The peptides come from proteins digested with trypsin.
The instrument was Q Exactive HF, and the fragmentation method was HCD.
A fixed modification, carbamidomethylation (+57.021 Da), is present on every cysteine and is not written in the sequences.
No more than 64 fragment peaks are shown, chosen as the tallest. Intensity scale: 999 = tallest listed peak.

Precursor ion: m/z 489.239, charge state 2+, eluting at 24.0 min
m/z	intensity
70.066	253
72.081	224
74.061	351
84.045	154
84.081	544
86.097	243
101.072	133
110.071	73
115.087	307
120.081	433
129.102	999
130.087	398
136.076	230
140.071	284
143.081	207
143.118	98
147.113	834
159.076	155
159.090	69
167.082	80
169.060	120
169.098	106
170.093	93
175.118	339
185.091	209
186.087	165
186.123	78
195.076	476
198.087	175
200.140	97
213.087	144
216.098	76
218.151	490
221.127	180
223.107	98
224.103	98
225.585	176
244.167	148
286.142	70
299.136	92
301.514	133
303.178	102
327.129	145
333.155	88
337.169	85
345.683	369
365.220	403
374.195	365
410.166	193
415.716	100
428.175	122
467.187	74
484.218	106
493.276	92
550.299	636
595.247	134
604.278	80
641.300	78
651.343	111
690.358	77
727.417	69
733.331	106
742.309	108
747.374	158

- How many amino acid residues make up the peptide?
  It contains 10 residues.

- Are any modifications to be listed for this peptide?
  Yes, the peptide bears cyclisation to pyroglutamate on the N-terminus.

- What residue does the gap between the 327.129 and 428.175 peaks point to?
  A gap of 101.046 fits threonine (T), residue mass 101.048.

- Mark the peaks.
  74.061 → immonium T
84.045 → a1
84.081 → immonium K-NH3
101.072 → immonium Q
120.081 → immonium F
129.102 → y1-H2O
130.087 → y1-NH3
147.113 → y1
159.076 → internal-TG
185.091 → a2
186.087 → internal-GQ
195.076 → b2-H2O
198.087 → internal-TGG-H2O
200.140 → y2-H2O
213.087 → b2
216.098 → internal-TGG
218.151 → y2
299.136 → a4
327.129 → b4
333.155 → internal-GQF
345.683 → y7-H2O(2+)
365.220 → y3
374.195 → y8-H2O(2+)
410.166 → b5-H2O
428.175 → b5
467.187 → b6-H2O
493.276 → y4
550.299 → y5
595.247 → b7-H2O
651.343 → y6
690.358 → y7-H2O
742.309 → b8-H2O
747.374 → y8-H2O

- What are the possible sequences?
  (-17.03)-QTGGTGQFAK (99%)